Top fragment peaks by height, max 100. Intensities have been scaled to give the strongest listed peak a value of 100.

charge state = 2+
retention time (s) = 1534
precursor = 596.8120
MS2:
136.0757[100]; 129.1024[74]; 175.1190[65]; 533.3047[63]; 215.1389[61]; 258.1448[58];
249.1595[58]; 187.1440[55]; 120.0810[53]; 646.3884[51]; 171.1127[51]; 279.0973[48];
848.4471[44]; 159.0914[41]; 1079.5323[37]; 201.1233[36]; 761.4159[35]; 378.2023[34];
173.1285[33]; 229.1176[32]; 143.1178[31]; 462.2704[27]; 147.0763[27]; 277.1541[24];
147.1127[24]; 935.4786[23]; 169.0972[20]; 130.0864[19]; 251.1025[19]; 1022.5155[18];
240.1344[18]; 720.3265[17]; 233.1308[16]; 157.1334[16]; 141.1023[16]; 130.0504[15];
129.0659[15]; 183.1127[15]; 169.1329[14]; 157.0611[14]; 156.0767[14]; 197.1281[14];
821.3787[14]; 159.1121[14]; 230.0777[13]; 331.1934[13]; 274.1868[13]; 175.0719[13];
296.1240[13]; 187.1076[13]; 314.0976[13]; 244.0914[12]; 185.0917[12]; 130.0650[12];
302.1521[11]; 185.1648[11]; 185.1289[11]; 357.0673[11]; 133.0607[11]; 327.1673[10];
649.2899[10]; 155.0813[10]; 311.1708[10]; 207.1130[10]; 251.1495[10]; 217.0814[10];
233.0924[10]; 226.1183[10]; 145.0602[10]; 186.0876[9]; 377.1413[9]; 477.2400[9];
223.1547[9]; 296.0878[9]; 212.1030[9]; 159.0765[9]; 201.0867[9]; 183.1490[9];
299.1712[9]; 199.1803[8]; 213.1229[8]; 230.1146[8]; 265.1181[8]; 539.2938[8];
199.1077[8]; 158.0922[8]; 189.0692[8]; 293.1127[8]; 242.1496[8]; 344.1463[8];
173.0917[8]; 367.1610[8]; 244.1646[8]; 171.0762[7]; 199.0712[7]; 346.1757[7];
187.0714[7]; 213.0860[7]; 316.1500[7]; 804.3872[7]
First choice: LGSSSDLASTVR
Conf.: high, 99%
Formula: C48H85N15O20
Theoretical neutral mass: 1191.6095 Da
Error: -0.1 ppm
Source protein: Cytoskeleton-associated protein 4 (Ckap4, Q8BMK4)
Residues: 438-449
Neutral mass: 1191.609 Da
Cleavage: one end was not made by the enzyme
Order taken from the database: S9-T10
Matched peaks:
y1+	175.1190
y2+	274.1868
y4+	462.2704
y5+	533.3047
y6+	646.3884
y7+	761.4159
y8+	848.4471
y9+	935.4786
y10+	1022.5155
y11+	1079.5323
b2+	171.1127
b3+	258.1448
y1-NH3+	158.0922
b3-H2O+	240.1344
b4-H2O+	327.1673
a2+	143.1178
int(SDL)	316.1500

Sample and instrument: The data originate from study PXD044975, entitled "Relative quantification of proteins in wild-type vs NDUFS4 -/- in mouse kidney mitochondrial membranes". The sample analysed here came from Mus musculus. Conditions of this sample: material: kidney mitochondrial membranes; genotype: Ndufs4 knockout (-/-); health: Leigh syndrome model; time: age 4-5 weeks. Digestion: trypsin. The measurements used Q Exactive HF as the mass spectrometer and HCD for fragmentation.